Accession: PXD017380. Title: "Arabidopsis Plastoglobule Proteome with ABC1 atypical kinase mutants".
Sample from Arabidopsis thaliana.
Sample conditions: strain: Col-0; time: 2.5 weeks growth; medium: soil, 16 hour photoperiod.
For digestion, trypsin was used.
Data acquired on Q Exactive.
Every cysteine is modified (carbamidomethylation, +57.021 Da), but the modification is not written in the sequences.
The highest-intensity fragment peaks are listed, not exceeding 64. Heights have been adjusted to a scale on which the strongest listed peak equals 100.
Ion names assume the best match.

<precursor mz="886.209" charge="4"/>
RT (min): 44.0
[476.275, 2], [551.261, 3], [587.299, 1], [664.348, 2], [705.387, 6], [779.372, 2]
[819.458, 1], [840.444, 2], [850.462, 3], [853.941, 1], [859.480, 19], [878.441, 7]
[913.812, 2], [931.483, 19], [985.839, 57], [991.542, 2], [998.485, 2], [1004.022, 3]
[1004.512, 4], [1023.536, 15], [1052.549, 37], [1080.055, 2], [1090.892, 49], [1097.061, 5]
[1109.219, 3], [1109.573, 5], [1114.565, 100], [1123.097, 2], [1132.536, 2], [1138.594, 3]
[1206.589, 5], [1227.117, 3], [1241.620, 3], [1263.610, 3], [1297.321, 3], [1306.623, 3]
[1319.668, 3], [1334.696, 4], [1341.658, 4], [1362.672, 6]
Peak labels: 476.275 -> y(4), 587.299 -> b(6), 705.387 -> y(6), 840.444 -> y(23)(3+), 850.462 -> y(15)-H2O(2+), 859.480 -> y(15)(2+), 931.483 -> y(26)(3+), 985.839 -> y(27)(3+), 1004.022 -> y(18)(2+), 1023.536 -> y(28)(3+), 1052.549 -> y(29)(3+), 1090.892 -> y(30)(3+), 1097.061 -> y(20)(2+), 1114.565 -> y(31)(3+), 1132.536 -> b(22)-H2O(2+), 1241.620 -> b(24)(2+), 1362.672 -> b(26)(2+)
Peptide call: SLADSLYGTDRGLSVSSDTRAEISELITQLESK
Est. probability: 90%
Molecular formula: C149H249N41O58
Calculated mass: 3540.7795 Da
Matched intensity: 83%
Bonds covered: 14 of 32
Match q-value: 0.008
Protein: Probable plastid-lipid-associated protein 1, chloroplastic (PAP1, O81439)
Protein positions: 97-129
Protein's organism: Arabidopsis thaliana
Neutral mass: 3540.807 Da
Order not fixed by the main ion series: S1-L2, G8-D10, R11-L13, S14-V15, S16-D18, T19-S24, E25-L26, T28-Q29, L30-K33